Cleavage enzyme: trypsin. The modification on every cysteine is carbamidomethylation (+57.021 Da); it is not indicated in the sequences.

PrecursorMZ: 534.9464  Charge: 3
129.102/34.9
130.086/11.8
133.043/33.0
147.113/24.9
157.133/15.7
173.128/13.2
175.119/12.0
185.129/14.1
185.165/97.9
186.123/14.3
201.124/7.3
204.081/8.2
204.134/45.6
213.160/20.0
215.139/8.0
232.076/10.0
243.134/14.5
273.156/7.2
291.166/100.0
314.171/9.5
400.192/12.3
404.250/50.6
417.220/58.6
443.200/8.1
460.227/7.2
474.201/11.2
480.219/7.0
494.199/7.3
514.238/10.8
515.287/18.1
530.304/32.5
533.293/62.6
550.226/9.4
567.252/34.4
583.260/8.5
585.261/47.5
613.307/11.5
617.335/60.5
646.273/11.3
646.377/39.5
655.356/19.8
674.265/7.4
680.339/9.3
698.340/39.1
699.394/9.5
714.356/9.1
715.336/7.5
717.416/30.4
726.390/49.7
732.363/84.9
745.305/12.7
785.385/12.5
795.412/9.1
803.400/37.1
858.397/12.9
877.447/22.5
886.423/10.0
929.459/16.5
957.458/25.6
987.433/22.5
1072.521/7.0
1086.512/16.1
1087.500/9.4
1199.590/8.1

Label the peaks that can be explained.
147.113 is y1 +K; 204.134 is y2 +G; 291.166 is y3 +S; 404.250 is y4 +I; 533.293 is y5 +E; 646.377 is y6 +I; 717.416 is y7 +A; 877.447 is y8 +C; 213.160 is b2 +IV; 655.356 is b6; 726.390 is b7 +A; 886.423 is b8 +C; 957.458 is b9 +A; 1199.590 is b11 +IE; 129.102 is y1-H2O; 130.086 is y1-NH3; 186.123 is y2-H2O; 273.156 is y3-H2O; 515.287 is y5-H2O; 185.165 is a2; 929.459 is a9; 157.133 is int. AI-CO; 173.128 is int. IS-CO; 185.129 is int. AI; 201.124 is int. IS; 204.081 is int. AC-CO; 215.139 is int. IE-CO; 232.076 is int. AC; 243.134 is int. IE; 314.171 is int. AIE; 443.200 is int. DRNG; 474.201 is int. CAIE; 133.043 is imm. C(cam)

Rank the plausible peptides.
{"IVDRNGACAIEISGK": "99%"}

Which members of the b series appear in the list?
b2, b6, b7, b8, b9 and b11.